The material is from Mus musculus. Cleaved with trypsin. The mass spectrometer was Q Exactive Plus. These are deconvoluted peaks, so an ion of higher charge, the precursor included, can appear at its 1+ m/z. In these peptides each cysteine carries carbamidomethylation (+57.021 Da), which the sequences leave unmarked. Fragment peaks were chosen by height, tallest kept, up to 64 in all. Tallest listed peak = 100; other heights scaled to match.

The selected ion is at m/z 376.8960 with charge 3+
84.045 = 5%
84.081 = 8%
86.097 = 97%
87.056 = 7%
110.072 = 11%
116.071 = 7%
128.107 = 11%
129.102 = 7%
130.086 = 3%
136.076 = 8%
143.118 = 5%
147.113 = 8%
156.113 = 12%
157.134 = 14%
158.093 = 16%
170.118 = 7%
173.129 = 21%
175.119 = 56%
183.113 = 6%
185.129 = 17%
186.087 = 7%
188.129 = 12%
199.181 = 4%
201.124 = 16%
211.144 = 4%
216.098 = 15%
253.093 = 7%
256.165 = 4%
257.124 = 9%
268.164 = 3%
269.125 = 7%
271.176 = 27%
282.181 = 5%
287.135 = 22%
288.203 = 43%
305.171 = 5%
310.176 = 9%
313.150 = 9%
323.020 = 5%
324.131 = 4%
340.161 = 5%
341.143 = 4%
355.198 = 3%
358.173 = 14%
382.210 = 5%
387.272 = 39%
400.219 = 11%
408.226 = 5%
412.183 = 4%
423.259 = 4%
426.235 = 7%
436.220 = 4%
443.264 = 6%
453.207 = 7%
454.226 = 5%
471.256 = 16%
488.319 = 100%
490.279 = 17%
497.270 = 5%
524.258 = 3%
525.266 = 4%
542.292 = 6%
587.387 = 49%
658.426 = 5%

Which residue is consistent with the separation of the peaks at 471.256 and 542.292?
The gap comes to 71.036. The residue that fits is alanine (A), residue mass 71.037.

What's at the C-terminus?
Arginine (R).

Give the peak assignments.
175.119 [y1], 288.203 [y2], 387.272 [y3], 488.319 [y4], 587.387 [y5], 658.426 [y6], 185.129 [b2], 400.219 [b4], 471.256 [b5], 542.292 [b6], 158.093 [y1-NH3], 271.176 [y2-NH3], 268.164 [b3-H2O], 382.210 [b4-H2O], 454.226 [b5-NH3], 525.266 [b6-NH3], 157.134 [a2], 443.264 [a5], 173.129 [internal VT-CO], 183.113 [internal VT-H2O], 186.087 [internal NA], 201.124 [internal VT], 216.098 [internal TN], 257.124 [internal NAA], 269.125 [internal ATN-H2O], 287.135 [internal ATN], 358.173 [internal ATNA], 86.097 [Imm-L/I], 87.056 [Imm-N]

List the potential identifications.
LATNAAVTVLR (0.99)